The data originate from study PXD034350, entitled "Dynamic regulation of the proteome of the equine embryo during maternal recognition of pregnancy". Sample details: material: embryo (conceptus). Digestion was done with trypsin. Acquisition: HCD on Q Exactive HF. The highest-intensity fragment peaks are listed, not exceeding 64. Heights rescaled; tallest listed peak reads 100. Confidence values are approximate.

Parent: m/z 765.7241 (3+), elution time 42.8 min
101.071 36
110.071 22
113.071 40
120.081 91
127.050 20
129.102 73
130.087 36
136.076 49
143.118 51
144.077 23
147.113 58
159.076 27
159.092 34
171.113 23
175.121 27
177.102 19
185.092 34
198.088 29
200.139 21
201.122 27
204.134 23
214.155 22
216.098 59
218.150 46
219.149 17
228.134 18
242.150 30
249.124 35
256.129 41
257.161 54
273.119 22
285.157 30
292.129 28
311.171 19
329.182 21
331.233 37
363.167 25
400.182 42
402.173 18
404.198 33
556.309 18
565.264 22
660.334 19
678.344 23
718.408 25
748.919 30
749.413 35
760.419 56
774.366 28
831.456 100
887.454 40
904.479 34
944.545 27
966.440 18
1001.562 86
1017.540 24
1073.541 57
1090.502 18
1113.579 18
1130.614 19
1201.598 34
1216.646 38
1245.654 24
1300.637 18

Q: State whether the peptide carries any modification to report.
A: Yep: carbamidomethylation on C8.

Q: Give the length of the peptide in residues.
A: The peptide is 22 residues long.

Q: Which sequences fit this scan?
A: TTAYQIAC[Carbamidomethyl]GISQGLADNTVIAK, 0.99

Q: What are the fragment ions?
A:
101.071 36 imm. Q
110.071 22 unknown
113.071 40 unknown
120.081 91 unknown
127.050 20 unknown
129.102 73 y(1)-H2O
130.087 36 y(1)-NH3
136.076 49 imm. Y
143.118 51 unknown
144.077 23 unknown
147.113 58 y(1)
159.076 27 unknown
159.092 34 unknown
171.113 23 unknown
175.121 27 unknown
177.102 19 unknown
185.092 34 b(2)-H2O
198.088 29 unknown
200.139 21 y(2)-H2O
201.122 27 y(2)-NH3
204.134 23 unknown
214.155 22 unknown
216.098 59 unknown
218.150 46 y(2)
219.149 17 unknown
228.134 18 unknown
242.150 30 internal-GLA
249.124 35 unknown
256.129 41 b(3)-H2O
257.161 54 unknown
273.119 22 internal-SQG
285.157 30 unknown
292.129 28 unknown
311.171 19 internal-ISQ-H2O
329.182 21 internal-ISQ
331.233 37 y(3)
363.167 25 internal-AYQ
400.182 42 unknown
402.173 18 unknown
404.198 33 unknown
556.309 18 y(11)-H2O++
565.264 22 b(5)
660.334 19 b(6)-H2O
678.344 23 b(6)
718.408 25 unknown
748.919 30 unknown
749.413 35 unknown
760.419 56 y(7)
774.366 28 unknown
831.456 100 y(8)
887.454 40 unknown
904.479 34 unknown
944.545 27 y(9)
966.440 18 b(9)
1001.562 86 y(10)
1017.540 24 unknown
1073.541 57 unknown
1090.502 18 unknown
1113.579 18 unknown
1130.614 19 unknown
1201.598 34 unknown
1216.646 38 y(12)
1245.654 24 unknown
1300.637 18 unknown

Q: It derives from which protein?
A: threonine--tRNA ligase (TARS1, A0A9L0SZP2), residues 83 to 104.

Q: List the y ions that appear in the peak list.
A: y1, y2, y3, y7, y8, y9, y10 and y12.

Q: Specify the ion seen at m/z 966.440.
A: m/z 966.440, ion b(9), the first 9 residues (TTAYQIACG), charge 1+.

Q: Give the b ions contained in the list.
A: b5, b6 and b9.